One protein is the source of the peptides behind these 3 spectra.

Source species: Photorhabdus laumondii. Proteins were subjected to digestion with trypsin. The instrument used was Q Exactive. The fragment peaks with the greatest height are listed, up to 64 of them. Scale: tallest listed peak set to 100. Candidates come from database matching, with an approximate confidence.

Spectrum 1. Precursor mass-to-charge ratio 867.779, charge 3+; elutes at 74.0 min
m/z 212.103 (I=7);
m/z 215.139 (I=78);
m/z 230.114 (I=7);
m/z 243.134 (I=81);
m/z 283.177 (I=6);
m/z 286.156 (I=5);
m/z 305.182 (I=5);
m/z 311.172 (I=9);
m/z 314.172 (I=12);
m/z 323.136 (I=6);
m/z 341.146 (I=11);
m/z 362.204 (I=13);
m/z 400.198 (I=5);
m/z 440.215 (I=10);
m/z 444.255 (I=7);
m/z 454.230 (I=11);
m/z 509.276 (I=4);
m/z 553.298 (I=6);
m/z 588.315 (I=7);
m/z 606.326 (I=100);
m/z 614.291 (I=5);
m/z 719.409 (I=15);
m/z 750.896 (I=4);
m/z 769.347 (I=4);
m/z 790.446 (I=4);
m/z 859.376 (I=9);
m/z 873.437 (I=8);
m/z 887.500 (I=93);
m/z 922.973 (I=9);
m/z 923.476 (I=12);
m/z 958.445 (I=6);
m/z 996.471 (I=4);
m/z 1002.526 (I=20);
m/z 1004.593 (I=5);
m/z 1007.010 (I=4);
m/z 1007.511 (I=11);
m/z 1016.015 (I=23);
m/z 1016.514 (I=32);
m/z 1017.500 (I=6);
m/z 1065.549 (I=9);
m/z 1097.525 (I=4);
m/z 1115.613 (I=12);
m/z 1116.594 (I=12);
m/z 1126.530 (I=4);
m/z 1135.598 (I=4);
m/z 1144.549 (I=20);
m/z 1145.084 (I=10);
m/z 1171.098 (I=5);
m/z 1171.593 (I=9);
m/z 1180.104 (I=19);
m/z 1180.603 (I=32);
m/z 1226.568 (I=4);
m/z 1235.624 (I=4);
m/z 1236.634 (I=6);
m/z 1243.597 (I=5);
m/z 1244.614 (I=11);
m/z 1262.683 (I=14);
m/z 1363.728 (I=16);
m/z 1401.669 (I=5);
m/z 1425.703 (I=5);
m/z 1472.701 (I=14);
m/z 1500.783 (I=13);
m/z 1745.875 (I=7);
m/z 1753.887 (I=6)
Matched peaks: AGT-H2O internal 212.103 | a2 215.139 | AGT internal 230.114 | b2 243.134 | VW internal 286.156 | y3 305.182 | b3 314.172 | y4 362.204 | WVN internal 400.198 | y9^2 444.255 | b5-H2O 454.230 | y5 509.276 | b6-H2O 553.298 | y6-H2O 588.315 | y6 606.326 | y7 719.409 | y14^2 750.896 | y8 790.446 | y16^2 873.437 | y9 887.500 | y17^2 922.973 | y17^2 M+1 923.476 | y10 1002.526 | y18-H2O^2 1007.010 | y18^2 1016.015 | y18^2 M+1 1016.514 | y19^2 1065.549 | y11 1115.613 | y22-H2O^2 1171.098 | y22-NH3^2 1171.593 | y22^2 1180.104 | y22^2 M+1 1180.603 | y23-H2O^2 1235.624 | y23^2 1244.614 | y12 1262.683 | y13 1363.728 | y14 1500.783 | y16 1745.875
Top hit: IEAGTVWVNMHTFLDPALPFGGTK - confident

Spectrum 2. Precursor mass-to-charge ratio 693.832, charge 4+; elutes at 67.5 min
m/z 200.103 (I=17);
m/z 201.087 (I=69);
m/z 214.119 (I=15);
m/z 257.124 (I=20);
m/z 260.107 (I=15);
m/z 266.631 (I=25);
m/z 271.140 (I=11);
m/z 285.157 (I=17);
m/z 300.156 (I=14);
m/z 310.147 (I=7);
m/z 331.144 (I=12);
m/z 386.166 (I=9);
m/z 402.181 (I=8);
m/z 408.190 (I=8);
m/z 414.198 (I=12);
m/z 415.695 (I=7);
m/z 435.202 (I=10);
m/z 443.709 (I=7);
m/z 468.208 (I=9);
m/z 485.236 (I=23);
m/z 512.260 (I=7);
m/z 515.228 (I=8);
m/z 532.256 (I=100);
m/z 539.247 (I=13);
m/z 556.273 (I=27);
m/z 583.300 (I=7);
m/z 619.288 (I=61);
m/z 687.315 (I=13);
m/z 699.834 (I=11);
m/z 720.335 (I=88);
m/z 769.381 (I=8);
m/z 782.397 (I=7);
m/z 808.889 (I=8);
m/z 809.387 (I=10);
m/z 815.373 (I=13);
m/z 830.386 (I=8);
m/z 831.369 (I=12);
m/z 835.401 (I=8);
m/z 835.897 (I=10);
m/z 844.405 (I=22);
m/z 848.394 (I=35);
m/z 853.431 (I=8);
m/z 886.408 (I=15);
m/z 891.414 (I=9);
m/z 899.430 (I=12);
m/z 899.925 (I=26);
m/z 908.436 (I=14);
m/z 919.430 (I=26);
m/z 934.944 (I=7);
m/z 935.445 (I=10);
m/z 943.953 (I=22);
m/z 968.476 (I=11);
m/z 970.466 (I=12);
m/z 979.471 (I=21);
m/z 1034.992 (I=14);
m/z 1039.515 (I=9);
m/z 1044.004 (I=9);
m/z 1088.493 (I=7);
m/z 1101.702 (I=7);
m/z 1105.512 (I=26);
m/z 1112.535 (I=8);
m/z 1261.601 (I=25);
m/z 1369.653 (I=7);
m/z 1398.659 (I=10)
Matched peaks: QA internal 200.103 | b2 201.087 | VN internal 214.119 | NAA internal 257.124 | MQ internal 260.107 | y4^2 266.631 | QAA internal 271.140 | VNA internal 285.157 | b3 300.156 | y5^2 310.147 | AMQ internal 331.144 | AAMQ internal 402.181 | b4 414.198 | y7-H2O^2 415.695 | y3 435.202 | b5-NH3 468.208 | b5 485.236 | y4-NH3 515.228 | y4 532.256 | b6-NH3 539.247 | b6 556.273 | y5 619.288 | b7 687.315 | y12^2 699.834 | y6 720.335 | y14^2 808.889 | y14^2 M+1 809.387 | b8 815.373 | y7-H2O 830.386 | y7-NH3 831.369 | y15-H2O^2 835.401 | y15-NH3^2 835.897 | y15^2 844.405 | y7 848.394 | b9 886.408 | y16-H2O^2 899.430 | y16-NH3^2 899.925 | y16^2 908.436 | y8 919.430 | y17-H2O^2 934.944 | y17-NH3^2 935.445 | y17^2 943.953 | y18-H2O^2 970.466 | y18^2 979.471 | y19-NH3^2 1034.992 | y9-NH3 1088.493 | y9 1105.512 | y11 1261.601 | y12 1398.659
Top hit: AEVNAAMQAAQAAFHGVWAQTSPMER - confident

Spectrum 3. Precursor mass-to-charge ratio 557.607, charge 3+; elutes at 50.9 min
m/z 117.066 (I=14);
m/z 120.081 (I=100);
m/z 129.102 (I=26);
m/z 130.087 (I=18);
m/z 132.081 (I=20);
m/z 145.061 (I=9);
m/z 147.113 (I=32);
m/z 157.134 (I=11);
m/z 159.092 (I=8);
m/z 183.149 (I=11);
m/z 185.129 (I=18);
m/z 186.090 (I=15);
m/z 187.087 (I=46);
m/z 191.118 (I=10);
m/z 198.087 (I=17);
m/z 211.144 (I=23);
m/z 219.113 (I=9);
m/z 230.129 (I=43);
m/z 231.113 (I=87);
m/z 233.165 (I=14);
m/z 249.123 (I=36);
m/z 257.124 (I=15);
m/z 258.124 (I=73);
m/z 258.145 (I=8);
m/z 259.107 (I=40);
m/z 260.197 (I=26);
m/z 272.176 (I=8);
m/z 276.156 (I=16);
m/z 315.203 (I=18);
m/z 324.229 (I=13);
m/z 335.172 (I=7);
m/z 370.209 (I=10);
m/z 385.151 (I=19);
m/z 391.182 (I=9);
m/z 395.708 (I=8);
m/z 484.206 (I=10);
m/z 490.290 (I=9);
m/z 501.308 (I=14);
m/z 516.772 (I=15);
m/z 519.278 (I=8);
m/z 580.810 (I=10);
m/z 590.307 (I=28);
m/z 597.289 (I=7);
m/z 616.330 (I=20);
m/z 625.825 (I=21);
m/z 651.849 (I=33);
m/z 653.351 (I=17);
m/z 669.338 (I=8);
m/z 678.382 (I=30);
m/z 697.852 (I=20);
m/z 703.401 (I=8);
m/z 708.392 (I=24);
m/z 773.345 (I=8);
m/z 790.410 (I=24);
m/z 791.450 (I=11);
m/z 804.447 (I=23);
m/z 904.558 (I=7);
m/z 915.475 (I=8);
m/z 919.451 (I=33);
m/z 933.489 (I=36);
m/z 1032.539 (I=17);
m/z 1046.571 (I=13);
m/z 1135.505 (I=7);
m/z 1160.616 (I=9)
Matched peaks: immonium F 120.081 | y1-H2O 129.102 | y1-NH3 130.087 | y1 147.113 | a2 249.123 | b2-H2O 259.107 | y2 260.197 | y6^2 395.708 | y4 490.290 | y8^2 516.772 | y9^2 590.307 | y10^2 625.825 | y5 653.351 | y11^2 669.338 | y12^2 697.852 | y6 790.410 | y7 919.451 | y8 1032.539
Top hit: EFGSAFIEHYTELK - confident
Likely also present: AWIAANIETALKDEK, charge 3, m/z 558.30; its peaks: b2 258.124 | y2 276.156 | y3 391.182 | y4 519.278 | y6 703.401 | y7 804.447 | y8 933.489 | y9 1046.571 | y10 1160.616

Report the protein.
Aldehyde dehydrogenase family protein (GPY51_15610, A0A6L9JTV6).

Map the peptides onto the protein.
AEVNAAMQAAQAAFHGVWAQTSPMER (55-80), IEAGTVWVNMHTFLDPALPFGGTK (448-471), EFGSAFIEHYTELK (478-491).

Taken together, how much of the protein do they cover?
Of the 497 residues in the protein, the peptides cover 64, or 13%.